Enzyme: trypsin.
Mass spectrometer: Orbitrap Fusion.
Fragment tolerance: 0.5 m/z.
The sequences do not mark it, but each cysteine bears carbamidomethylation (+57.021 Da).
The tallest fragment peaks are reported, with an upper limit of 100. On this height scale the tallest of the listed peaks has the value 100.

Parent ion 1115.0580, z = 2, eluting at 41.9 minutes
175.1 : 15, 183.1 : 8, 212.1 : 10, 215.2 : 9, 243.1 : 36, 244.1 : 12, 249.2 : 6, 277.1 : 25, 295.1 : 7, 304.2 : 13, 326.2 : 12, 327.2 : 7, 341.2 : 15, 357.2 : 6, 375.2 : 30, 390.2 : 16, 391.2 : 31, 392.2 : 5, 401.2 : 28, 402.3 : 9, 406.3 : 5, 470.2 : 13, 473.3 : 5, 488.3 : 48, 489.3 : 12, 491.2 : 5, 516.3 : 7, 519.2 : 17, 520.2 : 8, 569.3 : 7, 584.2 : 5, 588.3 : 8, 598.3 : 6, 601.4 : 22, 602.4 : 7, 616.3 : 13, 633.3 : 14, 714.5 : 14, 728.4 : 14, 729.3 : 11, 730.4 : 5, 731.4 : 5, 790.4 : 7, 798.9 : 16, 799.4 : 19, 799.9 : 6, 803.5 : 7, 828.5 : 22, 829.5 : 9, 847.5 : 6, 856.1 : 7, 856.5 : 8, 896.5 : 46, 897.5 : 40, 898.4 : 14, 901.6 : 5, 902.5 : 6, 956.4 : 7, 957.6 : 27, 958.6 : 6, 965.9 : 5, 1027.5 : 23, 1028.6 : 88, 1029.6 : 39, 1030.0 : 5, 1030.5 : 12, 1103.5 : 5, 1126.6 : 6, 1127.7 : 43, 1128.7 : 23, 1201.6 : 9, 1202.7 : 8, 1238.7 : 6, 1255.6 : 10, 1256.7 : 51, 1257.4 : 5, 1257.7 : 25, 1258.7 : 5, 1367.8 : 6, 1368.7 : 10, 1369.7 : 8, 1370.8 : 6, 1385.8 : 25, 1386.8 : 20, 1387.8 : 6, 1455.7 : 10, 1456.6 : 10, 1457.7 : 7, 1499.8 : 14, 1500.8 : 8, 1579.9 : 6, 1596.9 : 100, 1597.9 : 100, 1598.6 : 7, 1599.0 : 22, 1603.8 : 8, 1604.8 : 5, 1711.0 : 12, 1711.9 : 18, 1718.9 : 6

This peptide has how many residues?
19 residues long.

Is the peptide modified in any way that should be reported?
Nope.

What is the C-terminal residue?
It is arginine (R).

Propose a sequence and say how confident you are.
IEFENPNEEVAENLILAER
ID confidence: 99%

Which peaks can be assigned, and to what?
175.1: y1
304.2: y2
375.2: y3
488.3: y4
601.4: y5
714.5: y6
828.5: y7
957.6: y8
1028.6: y9
1127.7: y10
1256.7: y11
1385.8: y12
1499.8: y13
1596.9: y14
798.9: y14(2+)
1711.0: y15
856.1: y15(2+)
243.1: b2
390.2: b3
519.2: b4
633.3: b5
1201.6: b10
357.2: y3-H2O
470.2: y4-H2O
1238.7: y11-H2O
1367.8: y12-H2O
1368.7: y12-NH3
1579.9: y14-NH3
616.3: b5-NH3
956.4: b8-NH3
1255.6: b11-NH3
215.2: a2
491.2: a4
489.3: y4 iso1
602.4: y5 iso1
829.5: y7 iso1
958.6: y8 iso1
1029.6: y9 iso1
1128.7: y10 iso1
1202.7: b10 iso1
1369.7: y12-NH3 iso1
1386.8: y12 iso1
1500.8: y13 iso1
1597.9: y14 iso1